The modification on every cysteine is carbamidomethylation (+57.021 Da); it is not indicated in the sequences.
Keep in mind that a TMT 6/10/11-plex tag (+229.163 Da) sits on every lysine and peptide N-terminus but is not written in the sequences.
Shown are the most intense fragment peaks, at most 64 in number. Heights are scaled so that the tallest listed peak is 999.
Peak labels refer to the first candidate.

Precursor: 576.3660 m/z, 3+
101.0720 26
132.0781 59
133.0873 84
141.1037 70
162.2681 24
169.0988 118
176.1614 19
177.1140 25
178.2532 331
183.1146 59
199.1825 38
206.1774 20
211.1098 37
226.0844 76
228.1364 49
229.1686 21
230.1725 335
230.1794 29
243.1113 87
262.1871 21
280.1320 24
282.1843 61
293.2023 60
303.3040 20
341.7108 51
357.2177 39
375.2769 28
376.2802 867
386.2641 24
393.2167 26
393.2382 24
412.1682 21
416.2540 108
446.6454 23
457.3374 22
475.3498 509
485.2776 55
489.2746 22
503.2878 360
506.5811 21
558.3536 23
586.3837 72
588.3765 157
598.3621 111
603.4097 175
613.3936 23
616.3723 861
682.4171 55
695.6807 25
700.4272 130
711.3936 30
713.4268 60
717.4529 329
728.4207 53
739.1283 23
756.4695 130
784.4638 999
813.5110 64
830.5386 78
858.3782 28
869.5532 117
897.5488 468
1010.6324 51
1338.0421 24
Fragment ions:
376.28 y1
475.35 y2
603.41 y3
717.45 y4
830.54 y5
416.25 b1
503.29 b2
616.37 b3
713.43 b4
784.46 b5
897.55 b6
1010.63 b7
457.34 y2-H2O
586.38 y3-NH3
700.43 y4-NH3
813.51 y5-NH3
485.28 b2-H2O
598.36 b3-H2O
588.38 a3
756.47 a5
869.55 a6
141.10 PA-CO internal
169.10 PA internal
228.14 LN internal
243.11 NQ internal
282.18 IPA internal
101.07 immonium Q
230.17 whole tag
Rank 1: WSIPALLNQVK (0.99)
Mods: only the fixed ones; Formula: C76[13C]8H137N17[15N]2O19; Monoisotopic mass: 1726.0547 Da; Error: +12.4 ppm; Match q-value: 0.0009; From protein: Acetolactate synthase (Dhaf_3617, B8FQU7); Location: 322-332; Taxon: Desulfitobacterium hafniense; Stretches of unproven order: none

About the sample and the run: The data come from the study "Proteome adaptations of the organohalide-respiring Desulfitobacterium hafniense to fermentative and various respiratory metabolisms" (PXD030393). The analysed material came from Desulfitobacterium hafniense DCB-2. Sample details: strain: DCB-2; material: cells; extract: OFF-Gel peptide fraction; fraction: 12. The proteins had been digested by trypsin. Setup: Orbitrap Fusion Lumos, HCD.